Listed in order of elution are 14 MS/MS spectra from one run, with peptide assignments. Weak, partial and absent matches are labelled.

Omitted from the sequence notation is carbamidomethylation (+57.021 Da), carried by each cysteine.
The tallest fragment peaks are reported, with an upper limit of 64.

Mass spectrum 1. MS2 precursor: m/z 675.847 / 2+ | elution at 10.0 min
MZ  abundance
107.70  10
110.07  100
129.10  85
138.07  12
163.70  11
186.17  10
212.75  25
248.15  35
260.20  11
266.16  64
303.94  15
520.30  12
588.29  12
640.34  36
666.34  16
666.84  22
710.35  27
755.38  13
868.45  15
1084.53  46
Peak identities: y(9)+ at 1084.53 | b(2)+ at 266.16 | y(1)-H2O+ at 129.10 | b(2)-H2O+ at 248.15 | precursor-H2O++ at 666.34 | precursor-NH3++ at 666.84 | imm(H) at 110.07
Putative IDs: {"HKKAHSCQEPK at M+1": 0.30}

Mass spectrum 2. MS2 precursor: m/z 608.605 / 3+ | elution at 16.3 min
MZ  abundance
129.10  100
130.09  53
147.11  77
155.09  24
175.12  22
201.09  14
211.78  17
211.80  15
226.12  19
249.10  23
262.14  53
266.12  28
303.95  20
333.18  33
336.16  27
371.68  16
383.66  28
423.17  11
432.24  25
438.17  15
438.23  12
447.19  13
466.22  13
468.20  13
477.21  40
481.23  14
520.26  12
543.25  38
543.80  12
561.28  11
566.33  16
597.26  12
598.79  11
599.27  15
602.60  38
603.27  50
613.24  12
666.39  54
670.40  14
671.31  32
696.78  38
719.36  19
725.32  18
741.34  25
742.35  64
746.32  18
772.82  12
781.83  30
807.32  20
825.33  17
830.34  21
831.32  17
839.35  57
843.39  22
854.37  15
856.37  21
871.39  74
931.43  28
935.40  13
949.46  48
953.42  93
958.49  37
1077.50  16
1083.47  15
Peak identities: y(1)+ at 147.11 | y(2)+ at 262.14 | y(3)+ at 333.18 | y(4)+ at 432.24 | y(5)+ at 561.28 | y(7)+ at 719.36 | y(8)+ at 856.37 | y(9)+ at 953.42 | y(9)++ at 477.21 | b(4)+ at 543.25 | b(5)+ at 671.31 | b(5)++ at 336.16 | b(6)+ at 742.35 | b(6)++ at 371.68 | b(7)+ at 871.39 | b(12)++ at 696.78 | b(13)++ at 746.32 | b(14)++ at 781.83 | b(15)++ at 839.35 | y(1)-H2O+ at 129.10 | y(1)-NH3+ at 130.09 | y(9)-H2O+ at 935.40 | y(9)-H2O++ at 468.20 | b(6)-NH3+ at 725.32 | b(7)-NH3+ at 854.37 | b(14)-H2O++ at 772.82 | b(15)-H2O++ at 830.34 | precursor-H2O+++ at 602.60 | int(AE) at 201.09
Putative IDs: {"QREEQAEPDGTEVADK, carrying a sodium ion in place of a proton (+21.982 Da) at an undetermined site": 0.90}

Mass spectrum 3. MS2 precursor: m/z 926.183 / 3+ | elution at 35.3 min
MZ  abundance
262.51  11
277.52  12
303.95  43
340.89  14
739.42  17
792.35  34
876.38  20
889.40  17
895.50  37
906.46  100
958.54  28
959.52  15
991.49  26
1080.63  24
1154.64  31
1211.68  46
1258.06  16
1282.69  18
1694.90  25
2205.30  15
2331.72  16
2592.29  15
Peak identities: y(9)+ at 958.54 | y(11)+ at 1154.64 | y(12)+ at 1211.68 | y(13)+ at 1282.69 | y(17)+ at 1694.90 | b(7)+ at 739.42 | b(9)+ at 895.50 | b(11)+ at 1080.63
Putative IDs: {"VRAVNQAGVGKPSDLAGPVVAETRPGTK at M+2": 0.90}
Modified residues: none
Bonds covered: 7 of 27
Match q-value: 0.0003
Protein's organism: Mus musculus

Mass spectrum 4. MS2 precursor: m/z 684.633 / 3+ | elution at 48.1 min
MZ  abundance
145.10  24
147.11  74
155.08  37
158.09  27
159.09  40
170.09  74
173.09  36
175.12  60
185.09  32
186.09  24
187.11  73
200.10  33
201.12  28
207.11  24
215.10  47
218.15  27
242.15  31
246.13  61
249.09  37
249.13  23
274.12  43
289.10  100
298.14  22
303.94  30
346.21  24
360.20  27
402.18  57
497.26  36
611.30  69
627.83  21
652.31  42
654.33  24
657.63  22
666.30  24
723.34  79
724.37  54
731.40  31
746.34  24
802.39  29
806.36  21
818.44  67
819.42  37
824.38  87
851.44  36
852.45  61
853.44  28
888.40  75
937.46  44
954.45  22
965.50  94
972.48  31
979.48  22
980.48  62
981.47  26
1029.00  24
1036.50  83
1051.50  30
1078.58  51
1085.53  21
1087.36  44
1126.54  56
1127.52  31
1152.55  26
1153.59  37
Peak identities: y(1)+ at 175.12 | y(3)+ at 360.20 | y(4)+ at 497.26 | y(4)++ at 249.13 | y(5)+ at 611.30 | y(7)+ at 852.45 | y(13)++ at 802.39 | y(15)++ at 888.40 | b(9)+ at 1087.36 | y(1)-NH3+ at 158.09 | a(2)+ at 249.09
Putative IDs: {"M[+15.9949]EGDLNEMEIQLNHANR with a sodium ion in place of a proton (+21.982 Da) (unlocalised)": 0.85, "MEGDLNEM[+15.9949]EIQLNHANR and a sodium ion in place of a proton (+21.982 Da), position not fixed by the fragments": 0.05}

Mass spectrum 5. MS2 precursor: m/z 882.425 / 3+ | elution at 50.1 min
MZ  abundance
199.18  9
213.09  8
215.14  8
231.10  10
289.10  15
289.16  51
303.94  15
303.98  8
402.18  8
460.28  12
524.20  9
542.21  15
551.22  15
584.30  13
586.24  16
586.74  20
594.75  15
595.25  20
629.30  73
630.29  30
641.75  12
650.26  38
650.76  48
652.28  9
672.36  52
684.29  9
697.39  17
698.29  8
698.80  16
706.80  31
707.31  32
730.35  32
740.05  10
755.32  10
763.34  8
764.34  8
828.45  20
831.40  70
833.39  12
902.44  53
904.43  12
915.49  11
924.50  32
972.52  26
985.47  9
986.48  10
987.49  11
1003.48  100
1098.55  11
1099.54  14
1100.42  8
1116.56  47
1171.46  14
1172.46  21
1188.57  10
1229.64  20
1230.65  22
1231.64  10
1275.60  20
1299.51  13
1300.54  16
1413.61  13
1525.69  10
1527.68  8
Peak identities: y(4)+ at 460.28 | y(6)+ at 672.36 | y(8)+ at 828.45 | y(9)+ at 915.49 | y(10)+ at 972.52 | y(12)+ at 1188.57 | y(13)+ at 1275.60 | b(11)++ at 629.30 | y(21)-NH3++ at 1099.54 | b(5)-H2O+ at 542.21 | b(14)-NH3+ at 1527.68 | b(14)-NH3++ at 764.34
Putative IDs: {"EAETEIPKTQ[+0.9840]EISSEGSGVPDLEAK": 0.75}

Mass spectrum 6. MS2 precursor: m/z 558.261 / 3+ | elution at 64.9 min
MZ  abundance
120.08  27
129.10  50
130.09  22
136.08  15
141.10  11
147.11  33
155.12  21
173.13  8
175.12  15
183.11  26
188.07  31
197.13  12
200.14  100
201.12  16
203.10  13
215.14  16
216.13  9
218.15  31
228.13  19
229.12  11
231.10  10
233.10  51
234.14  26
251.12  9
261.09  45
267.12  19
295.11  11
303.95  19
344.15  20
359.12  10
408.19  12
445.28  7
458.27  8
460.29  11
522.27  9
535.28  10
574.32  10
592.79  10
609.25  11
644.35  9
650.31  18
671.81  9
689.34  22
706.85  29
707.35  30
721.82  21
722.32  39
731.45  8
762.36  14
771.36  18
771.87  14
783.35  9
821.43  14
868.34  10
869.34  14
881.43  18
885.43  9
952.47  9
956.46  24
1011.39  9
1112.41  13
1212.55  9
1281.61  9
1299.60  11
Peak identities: y(1)+ at 147.11 | y(2)+ at 234.14 | y(8)+ at 885.43 | y(9)+ at 956.46 | y(10)++ at 535.28 | y(11)++ at 592.79 | y(12)+ at 1299.60 | y(12)++ at 650.31 | y(13)++ at 706.85 | y(14)++ at 771.36 | b(2)+ at 261.09 | y(1)-H2O+ at 129.10 | y(1)-NH3+ at 130.09 | y(2)-H2O+ at 216.13 | y(14)-H2O++ at 762.36 | a(2)+ at 233.10 | int(IDD) at 344.15 | y(13)++ isotope at 707.35
Putative IDs: {"MEIDDLASNVETVSK and a sodium ion in place of a proton (+21.982 Da), position not fixed by the fragments": 0.90}
Protein's organism: Mus musculus

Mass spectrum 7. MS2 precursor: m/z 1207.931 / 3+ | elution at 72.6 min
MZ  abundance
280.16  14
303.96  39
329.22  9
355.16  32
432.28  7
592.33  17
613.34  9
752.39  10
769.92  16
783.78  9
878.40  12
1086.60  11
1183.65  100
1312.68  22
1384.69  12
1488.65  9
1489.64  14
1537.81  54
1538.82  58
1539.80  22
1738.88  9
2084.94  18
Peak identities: y(4)+ at 432.28 | y(10)+ at 1086.60 | y(11)+ at 1183.65 | y(11)++ at 592.33 | y(12)+ at 1312.68 | y(14)+ at 1537.81 | b(7)+ at 613.34 | b(10)+ at 878.40 | b(16)+ at 1488.65 | b(22)+ at 2084.94 | int(EPQ) at 355.16 | b(16)+ isotope at 1489.64 | y(14)+ isotope at 1538.82
Putative IDs: {"VSAVNAAGEGPPGETEPVTVAEPQEPPTVELDVSVK with a sodium ion in place of a proton (+21.982 Da) (unlocalised)": 0.40}

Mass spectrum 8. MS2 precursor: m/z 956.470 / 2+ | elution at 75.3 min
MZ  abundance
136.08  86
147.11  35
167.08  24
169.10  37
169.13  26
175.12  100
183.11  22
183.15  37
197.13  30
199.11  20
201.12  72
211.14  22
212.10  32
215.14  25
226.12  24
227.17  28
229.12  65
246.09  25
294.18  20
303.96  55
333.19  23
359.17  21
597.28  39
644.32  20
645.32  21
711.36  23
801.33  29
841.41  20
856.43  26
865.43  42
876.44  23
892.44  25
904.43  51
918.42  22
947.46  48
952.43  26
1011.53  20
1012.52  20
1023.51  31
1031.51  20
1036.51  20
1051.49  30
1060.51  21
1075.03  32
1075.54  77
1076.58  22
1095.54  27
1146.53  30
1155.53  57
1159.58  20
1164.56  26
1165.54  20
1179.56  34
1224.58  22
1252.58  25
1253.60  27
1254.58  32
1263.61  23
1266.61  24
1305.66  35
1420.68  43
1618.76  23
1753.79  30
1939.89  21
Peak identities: no ion series assigned
Putative IDs: not identified

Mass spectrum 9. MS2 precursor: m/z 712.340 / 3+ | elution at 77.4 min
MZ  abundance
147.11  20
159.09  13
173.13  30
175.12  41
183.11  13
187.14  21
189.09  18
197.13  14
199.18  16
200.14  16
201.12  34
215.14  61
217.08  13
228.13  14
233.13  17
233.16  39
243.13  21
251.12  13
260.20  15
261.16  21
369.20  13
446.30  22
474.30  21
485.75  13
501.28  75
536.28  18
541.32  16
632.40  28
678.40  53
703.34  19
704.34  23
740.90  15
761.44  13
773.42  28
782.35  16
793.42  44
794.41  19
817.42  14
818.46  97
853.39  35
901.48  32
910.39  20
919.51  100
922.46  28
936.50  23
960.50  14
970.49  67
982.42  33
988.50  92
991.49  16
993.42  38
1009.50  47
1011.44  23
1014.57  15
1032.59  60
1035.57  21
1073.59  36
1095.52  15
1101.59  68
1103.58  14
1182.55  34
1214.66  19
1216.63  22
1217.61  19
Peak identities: y(1)+ at 175.12 | y(4)+ at 474.30 | y(6)+ at 678.40 | y(7)+ at 793.42 | y(8)+ at 922.46 | y(9)+ at 1009.50 | b(2)+ at 217.08 | b(7)+ at 910.39 | b(8)+ at 1011.44 | y(9)-H2O+ at 991.49 | b(8)-H2O+ at 993.42 | a(2)+ at 189.09 | imm(W) at 159.09
Putative IDs: {"DTCHPWLTISEDGFTVVR at M+2": 0.99}
Modified residues: only the fixed ones
Bonds covered: 9 of 17
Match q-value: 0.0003
Protein's organism: Mus musculus

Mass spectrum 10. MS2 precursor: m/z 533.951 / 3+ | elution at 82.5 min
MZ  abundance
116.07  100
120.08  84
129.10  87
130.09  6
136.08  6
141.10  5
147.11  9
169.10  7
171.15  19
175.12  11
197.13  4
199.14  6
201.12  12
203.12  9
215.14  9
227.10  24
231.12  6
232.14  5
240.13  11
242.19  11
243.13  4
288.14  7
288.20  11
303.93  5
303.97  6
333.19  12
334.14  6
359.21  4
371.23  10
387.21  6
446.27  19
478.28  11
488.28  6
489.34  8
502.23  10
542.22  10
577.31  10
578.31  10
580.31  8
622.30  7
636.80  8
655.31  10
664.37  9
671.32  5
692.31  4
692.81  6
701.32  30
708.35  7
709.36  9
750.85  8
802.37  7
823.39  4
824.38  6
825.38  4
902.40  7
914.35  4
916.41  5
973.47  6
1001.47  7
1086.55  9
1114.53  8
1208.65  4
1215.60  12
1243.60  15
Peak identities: y(1)+ at 116.07 | y(5)+ at 542.22 | y(6)+ at 655.31 | y(7)+ at 802.37 | y(8)+ at 916.41 | b(2)+ at 242.19 | b(3)+ at 371.23 | imm(F) at 120.08
Putative IDs: {"LKEIVTNFLAGFEP, carrying a sodium ion in place of a proton (+21.982 Da) at an undetermined site": 0.90}
Protein's organism: Mus musculus

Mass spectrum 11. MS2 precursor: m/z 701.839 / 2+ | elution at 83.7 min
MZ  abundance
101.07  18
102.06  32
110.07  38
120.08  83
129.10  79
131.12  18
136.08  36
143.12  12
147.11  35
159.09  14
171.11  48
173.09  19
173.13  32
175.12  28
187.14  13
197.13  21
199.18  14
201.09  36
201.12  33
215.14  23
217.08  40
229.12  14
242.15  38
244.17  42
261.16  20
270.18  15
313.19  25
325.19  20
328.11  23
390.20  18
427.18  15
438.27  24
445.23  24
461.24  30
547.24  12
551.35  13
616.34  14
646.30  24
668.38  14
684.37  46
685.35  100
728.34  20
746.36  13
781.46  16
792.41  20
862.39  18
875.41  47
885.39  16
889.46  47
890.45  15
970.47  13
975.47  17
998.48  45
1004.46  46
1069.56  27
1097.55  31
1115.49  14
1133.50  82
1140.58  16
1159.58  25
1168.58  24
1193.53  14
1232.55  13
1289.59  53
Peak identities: no ion series assigned
Putative IDs: no confident match

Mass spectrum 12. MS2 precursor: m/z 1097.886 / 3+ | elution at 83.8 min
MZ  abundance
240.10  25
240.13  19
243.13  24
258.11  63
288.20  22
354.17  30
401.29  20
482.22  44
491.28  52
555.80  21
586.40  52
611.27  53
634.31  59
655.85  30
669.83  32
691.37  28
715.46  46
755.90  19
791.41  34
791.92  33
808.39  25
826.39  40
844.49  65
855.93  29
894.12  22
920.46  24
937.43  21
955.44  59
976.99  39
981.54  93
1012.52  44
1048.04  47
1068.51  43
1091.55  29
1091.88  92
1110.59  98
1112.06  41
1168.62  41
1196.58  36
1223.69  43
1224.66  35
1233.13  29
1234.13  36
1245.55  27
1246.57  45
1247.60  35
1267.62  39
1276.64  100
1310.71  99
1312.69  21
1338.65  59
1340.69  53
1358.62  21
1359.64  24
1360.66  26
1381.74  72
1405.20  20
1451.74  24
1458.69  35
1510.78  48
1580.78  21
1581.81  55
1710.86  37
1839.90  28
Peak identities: y(2)+ at 288.20 | y(3)+ at 401.29 | y(5)+ at 586.40 | y(6)+ at 715.46 | y(7)+ at 844.49 | y(8)+ at 981.54 | y(8)++ at 491.28 | y(9)+ at 1110.59 | y(9)++ at 555.80 | y(10)+ at 1223.69 | y(11)+ at 1310.71 | y(11)++ at 655.85 | y(12)+ at 1381.74 | y(12)++ at 691.37 | y(13)+ at 1510.78 | y(13)++ at 755.90 | y(14)+ at 1581.81 | y(15)+ at 1710.86 | y(15)++ at 855.93 | y(16)+ at 1839.90 | y(16)++ at 920.46 | y(17)++ at 976.99 | b(14)++ at 791.41 | b(20)++ at 1091.55 | b(6)-NH3++ at 354.17 | precursor-H2O+++ at 1091.88 | int(QE-H2O) at 240.10 | int(EL) at 243.13 | int(QE) at 258.11
Putative IDs: {"QID[-18.0106]QEKSELQASLEEAEASLEHEEGKILR": 0.40, "QIDQE[-18.0106]KSELQASLEEAEASLEHEEGKILR": 0.15, "QIDQEKSE[-18.0106]LQASLEEAEASLEHEEGKILR": 0.15, "QIDQEKS[-18.0106]ELQASLEEAEASLEHEEGKILR": 0.05}

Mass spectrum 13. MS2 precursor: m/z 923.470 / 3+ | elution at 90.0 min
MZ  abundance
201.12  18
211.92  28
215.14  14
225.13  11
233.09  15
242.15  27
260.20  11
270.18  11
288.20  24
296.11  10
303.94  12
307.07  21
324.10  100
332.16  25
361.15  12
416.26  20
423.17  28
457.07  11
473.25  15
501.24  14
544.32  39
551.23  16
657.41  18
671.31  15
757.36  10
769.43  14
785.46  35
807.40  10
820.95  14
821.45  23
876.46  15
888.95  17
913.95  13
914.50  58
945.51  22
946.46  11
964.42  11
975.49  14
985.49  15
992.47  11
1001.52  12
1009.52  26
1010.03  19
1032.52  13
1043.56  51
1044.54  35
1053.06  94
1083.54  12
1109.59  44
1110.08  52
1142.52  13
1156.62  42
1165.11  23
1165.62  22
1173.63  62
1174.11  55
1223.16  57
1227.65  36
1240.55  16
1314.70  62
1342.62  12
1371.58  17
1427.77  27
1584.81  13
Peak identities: no ion series assigned
Putative IDs: unassigned

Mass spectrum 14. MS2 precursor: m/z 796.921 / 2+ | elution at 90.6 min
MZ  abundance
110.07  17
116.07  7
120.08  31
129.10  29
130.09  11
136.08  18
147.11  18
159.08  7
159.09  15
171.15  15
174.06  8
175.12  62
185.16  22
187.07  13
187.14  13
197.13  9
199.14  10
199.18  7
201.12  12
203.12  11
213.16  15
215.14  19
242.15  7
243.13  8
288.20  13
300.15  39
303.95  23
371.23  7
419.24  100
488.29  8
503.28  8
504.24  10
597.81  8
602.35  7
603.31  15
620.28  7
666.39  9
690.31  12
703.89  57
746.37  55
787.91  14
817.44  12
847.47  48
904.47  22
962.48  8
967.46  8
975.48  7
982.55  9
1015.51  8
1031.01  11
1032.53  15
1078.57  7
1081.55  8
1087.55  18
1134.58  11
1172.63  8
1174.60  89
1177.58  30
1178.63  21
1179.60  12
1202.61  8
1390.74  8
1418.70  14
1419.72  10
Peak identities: no ion series assigned
Putative IDs: not identified

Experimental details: This one is from Mus musculus. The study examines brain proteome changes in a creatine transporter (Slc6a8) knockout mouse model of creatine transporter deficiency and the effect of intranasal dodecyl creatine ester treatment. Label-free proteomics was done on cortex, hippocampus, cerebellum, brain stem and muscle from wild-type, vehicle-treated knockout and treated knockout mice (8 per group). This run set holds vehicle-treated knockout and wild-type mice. Enzyme used for proteolysis: trypsin. Instrument used: Q Exactive HF. Fragmentation used: HCD.